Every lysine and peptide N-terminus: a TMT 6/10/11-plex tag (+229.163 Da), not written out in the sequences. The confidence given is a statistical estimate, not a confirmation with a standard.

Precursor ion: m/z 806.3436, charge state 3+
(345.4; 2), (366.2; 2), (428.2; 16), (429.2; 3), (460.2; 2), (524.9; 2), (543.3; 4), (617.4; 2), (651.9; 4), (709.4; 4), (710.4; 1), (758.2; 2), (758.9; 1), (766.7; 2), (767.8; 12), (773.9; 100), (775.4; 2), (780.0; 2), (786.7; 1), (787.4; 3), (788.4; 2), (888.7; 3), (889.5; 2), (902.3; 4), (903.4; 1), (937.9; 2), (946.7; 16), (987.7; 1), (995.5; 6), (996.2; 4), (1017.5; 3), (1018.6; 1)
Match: DDRDLGFGQS(+79.97)DDEDDVGPR
Certainty: 99%
Close rivals: n/a
Elemental formula: C92[13C]4H147N27[15N]O43P
Calculated mass: 2416.0019 Da
Intensity explained: 82%
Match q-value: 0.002
Order taken from the database: D2-S10, D12-D14, V16-R19
What each peak is: 345.4 b1, 428.2 y4, 429.2 y4 iso1, 543.3 y5, 651.9 b10-H3PO4++, 709.4 b11-H3PO4++, 773.9 precursor-H3PO4+++, 888.7 b14-H3PO4++, 902.3 y8, 903.4 y8 iso1, 937.9 b14++, 946.7 b15-H3PO4++, 995.5 b15++, 996.2 b16-H3PO4++, 1017.5 y9, 1018.6 y9 iso1

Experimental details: Sample species: Drosophila melanogaster. Recorded for this sample: material: mature oocytes and activated unfertilized eggs (mixed in TMT set); extract: global proteome (high-pH reversed-phase fractions combined); mixed conditions: control and calcineurin-perturbed germline, oocyte and activated egg. The protease here was trypsin. These spectra were measured on Orbitrap Fusion. Fragment m/z values are accurate only to about 0.5.